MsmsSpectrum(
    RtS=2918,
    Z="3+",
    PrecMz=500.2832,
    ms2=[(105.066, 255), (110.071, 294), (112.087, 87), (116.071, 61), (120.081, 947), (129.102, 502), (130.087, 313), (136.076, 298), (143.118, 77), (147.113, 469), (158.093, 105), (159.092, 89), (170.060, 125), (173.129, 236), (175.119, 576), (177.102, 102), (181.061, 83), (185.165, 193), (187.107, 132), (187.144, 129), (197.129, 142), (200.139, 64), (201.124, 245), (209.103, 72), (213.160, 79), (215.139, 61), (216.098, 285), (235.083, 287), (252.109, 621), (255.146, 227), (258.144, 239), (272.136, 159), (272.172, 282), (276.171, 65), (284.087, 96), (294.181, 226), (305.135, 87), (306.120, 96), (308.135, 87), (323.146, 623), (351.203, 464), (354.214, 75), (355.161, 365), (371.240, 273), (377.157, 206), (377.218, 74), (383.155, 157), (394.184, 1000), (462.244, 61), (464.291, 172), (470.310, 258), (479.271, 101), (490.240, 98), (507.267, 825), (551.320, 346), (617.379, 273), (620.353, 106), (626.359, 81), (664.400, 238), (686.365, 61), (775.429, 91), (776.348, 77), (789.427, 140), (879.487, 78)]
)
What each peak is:
mz,ion
147.113,y1 +K
294.181,y2 +F
351.203,y3 +G
464.291,y4 +L
551.320,y5 +S
664.400,y6 +L
879.487,y8 +SQ
252.109,b2 +NH
323.146,b3 +A
394.184,b4 +A
507.267,b5 +L
620.353,b6 +I
129.102,y1-H2O
130.087,y1-NH3
276.171,y2-H2O
775.429,y7-NH3
235.083,b2-NH3
305.135,b3-H2O
306.120,b3-NH3
377.157,b4-NH3
490.240,b5-NH3
479.271,a5
173.129,internal IS-CO
201.124,internal IS
209.103,internal HA
216.098,internal SQ
258.144,internal SLG
110.071,H immonium
120.081,F immonium
Putative peptide: NHAALISQLSLGFK
Match probability: 99%
Elemental formula: C68H111N19O19
Calculated monoisotopic mass: 1497.8304 Da
Error: -1.7 ppm
Bond coverage: 11 of 13
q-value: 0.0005
Precursor neutral mass: 1497.828 Da

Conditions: Proteolysis: trypsin. Fragmented using HCD.